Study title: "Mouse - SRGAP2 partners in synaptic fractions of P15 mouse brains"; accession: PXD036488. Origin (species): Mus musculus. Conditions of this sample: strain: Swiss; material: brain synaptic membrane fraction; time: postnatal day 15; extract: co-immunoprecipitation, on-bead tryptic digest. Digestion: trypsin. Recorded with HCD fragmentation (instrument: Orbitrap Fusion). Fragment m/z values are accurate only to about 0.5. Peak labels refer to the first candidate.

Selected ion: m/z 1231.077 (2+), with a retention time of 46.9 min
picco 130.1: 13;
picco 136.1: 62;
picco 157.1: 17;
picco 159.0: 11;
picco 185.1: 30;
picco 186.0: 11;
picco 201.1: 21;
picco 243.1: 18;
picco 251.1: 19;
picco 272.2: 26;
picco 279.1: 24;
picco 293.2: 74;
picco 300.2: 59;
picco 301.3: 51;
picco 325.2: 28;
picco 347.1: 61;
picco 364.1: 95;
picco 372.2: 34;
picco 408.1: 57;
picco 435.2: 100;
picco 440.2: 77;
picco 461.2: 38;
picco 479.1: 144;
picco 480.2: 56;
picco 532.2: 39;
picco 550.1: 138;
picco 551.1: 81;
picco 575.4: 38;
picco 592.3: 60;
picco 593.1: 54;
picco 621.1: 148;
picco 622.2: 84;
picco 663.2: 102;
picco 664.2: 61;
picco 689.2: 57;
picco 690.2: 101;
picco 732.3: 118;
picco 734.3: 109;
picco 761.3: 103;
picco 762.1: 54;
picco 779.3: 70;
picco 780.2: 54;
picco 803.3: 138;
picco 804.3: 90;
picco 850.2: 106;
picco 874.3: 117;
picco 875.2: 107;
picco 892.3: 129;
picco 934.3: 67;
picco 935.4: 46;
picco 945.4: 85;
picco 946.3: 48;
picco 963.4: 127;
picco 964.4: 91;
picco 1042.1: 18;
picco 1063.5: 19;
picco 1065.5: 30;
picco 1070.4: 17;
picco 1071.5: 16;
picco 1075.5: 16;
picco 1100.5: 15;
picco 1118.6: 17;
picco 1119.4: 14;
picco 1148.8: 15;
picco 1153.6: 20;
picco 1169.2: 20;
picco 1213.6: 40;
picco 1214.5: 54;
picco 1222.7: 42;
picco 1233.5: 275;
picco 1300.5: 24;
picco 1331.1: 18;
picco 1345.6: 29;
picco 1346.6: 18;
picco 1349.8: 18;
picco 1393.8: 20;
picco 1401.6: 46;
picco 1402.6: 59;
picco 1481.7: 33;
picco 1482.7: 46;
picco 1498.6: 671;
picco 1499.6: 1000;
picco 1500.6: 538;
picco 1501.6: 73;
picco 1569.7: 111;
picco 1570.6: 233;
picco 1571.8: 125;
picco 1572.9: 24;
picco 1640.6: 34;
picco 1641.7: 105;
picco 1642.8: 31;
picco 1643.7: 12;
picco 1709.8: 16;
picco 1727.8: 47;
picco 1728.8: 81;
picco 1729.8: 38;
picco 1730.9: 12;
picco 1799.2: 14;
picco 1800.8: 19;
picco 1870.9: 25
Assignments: 347.1: y4+; 934.3: y9+; 1063.5: y10+; 1401.6: y14+; 1498.6: y15+; 1569.7: y16+; 1640.6: y17+; 1727.8: y18+; 185.1: b2+; 300.2: b3+; 592.3: b5+; 663.2: b6+; 734.3: b7+; 892.3: b9+; 963.4: b10+; 1214.5: y12-NH3+; 1481.7: y15-NH3+; 803.3: b8-H2O+; 874.3: b9-H2O+; 945.4: b10-H2O+; 157.1: a2+; 272.2: a3+; 435.2: a4+; 1499.6: a16+; 1728.8: a18+; 136.1: imm. Y; 804.3: b8-H2O+ M+1; 964.4: b10+ M+1
Putative peptide: IADYEAASAAPGIPAEQTRDSPSGS
How sure: 0.99
Other candidates: none in contention
Molecular formula: C103H161N29O41
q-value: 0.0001
Protein match: Mitochondrial import inner membrane translocase subunit Tim10 B (Timm10b, Q9WV96)
Species: Mus musculus
Residues the ladder does not order: I1-A2, Y4-E5, G12-A15, Q17-S21, P22-S25